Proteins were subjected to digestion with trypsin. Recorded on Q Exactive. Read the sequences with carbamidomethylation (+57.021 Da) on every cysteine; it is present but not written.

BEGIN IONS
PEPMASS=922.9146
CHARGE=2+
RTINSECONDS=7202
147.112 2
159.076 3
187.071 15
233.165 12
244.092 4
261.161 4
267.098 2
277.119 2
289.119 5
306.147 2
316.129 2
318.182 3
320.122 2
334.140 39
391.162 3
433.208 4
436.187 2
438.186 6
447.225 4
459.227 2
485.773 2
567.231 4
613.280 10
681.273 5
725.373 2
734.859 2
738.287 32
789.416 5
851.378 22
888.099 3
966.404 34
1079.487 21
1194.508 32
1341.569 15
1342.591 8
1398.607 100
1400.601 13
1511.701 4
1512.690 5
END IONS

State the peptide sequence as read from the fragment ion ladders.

The neutral mass of the precursor (m/z 922.9146, 2+) is 1843.815 Da.

We read the y series from the C-terminus, starting from water plus a proton (19.018):
y1 147.112: +128.094 = K
y3 438.186: +291.074 = possibly C(+57.02) + M
y4 567.231: +129.045 = E
y5 681.273: +114.042 = N
y6 738.287: +57.014 = G
y7 851.378: +113.091 = L/I
y8 966.404: +115.026 = D
y9 1079.487: +113.083 = L/I
y10 1194.508: +115.021 = D
y11 1341.569: +147.061 = F
y12 1398.607: +57.038 = G
y13 1511.701: +113.094 = L/I
From the final y ion to the whole peptide (MH+): 333.12 = possibly M(+15.99) + W

b ions read from the N-terminal end; the starting point is a proton (1.007):
b? 187.071: +186.064 = possibly W, or A + D, or E + G
b? 334.140: +147.069 = F
b? 447.225: +113.085 = L/I

Combined: {186.064}FLGFDLDLGNE{291.074}K. These steps give only the mass of each gap. Mass does not tell L from I, so L stands for either.

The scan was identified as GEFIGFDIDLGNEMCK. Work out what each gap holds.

186.064: GE, 186.064 by calculation
291.074: MC(cam), 291.071 by calculation
The peptide's calculated mass is 1843.812 Da.

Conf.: 99%
Explained peaks: 147.11 is y1 | 159.08 is a2 | 187.07 is b2 | 233.17 is int. FI-CO | 244.09 is int. NE | 261.16 is int. FI | 277.12 is int. EF | 306.15 is a3 | 316.13 is b3-H2O | 318.18 is int. FIG | 320.12 is int. GFD | 334.14 is b3 | 433.21 is int. IGFD | 438.19 is y3 | 447.23 is b4 | 567.23 is y4 | 681.27 is y5 | 738.29 is y6 | 851.38 is y7 | 966.40 is y8 | 1079.49 is y9 | 1194.51 is y10 | 1341.57 is y11 | 1398.61 is y12 | 1511.70 is y13